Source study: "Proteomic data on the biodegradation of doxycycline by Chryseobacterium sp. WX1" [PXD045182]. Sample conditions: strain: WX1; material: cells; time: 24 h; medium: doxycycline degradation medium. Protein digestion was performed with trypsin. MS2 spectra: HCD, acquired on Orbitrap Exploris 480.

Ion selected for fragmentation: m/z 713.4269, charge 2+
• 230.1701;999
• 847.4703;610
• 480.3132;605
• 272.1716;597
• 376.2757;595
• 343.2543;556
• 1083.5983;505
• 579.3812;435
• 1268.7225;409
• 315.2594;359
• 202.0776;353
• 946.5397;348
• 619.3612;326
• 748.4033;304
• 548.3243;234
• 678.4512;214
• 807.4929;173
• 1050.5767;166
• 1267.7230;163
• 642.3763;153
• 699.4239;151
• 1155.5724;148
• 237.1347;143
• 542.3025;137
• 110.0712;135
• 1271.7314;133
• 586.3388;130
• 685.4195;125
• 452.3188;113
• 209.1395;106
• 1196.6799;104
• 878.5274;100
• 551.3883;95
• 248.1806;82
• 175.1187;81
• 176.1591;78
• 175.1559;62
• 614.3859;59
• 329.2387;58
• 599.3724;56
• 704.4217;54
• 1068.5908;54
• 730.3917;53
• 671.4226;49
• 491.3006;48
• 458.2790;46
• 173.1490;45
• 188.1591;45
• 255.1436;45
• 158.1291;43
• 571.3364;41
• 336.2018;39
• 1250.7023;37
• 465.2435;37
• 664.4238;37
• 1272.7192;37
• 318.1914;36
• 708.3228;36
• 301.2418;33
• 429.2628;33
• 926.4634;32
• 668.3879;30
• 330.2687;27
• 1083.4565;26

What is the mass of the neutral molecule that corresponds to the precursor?
A neutral mass of 1424.839 Da follows from (m/z − 1.00728) × 2.

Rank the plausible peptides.
[TMT6plex]-IHVVEAGDK[TMT6plex]
Conf.: 99%

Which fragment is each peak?
mz,ion
376.2757,y1
491.3006,y2
548.3243,y3
619.3612,y4
748.4033,y5
847.4703,y6
946.5397,y7
1083.5983,y8
542.3025,y8++
343.2543,b1
480.3132,b2
579.3812,b3
678.4512,b4
807.4929,b5
878.5274,b6
1050.5767,b8
730.3917,y5-H2O
315.2594,a1
452.3188,a2
551.3883,a3
704.4217,parent-H2O++
209.1395,int HV-CO
237.1347,int HV
336.2018,int HVV
465.2435,int HVVE
110.0712,imm. H
230.1701,intact tag

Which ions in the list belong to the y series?
y1, y2, y3, y4, y5, y6, y7 and y8.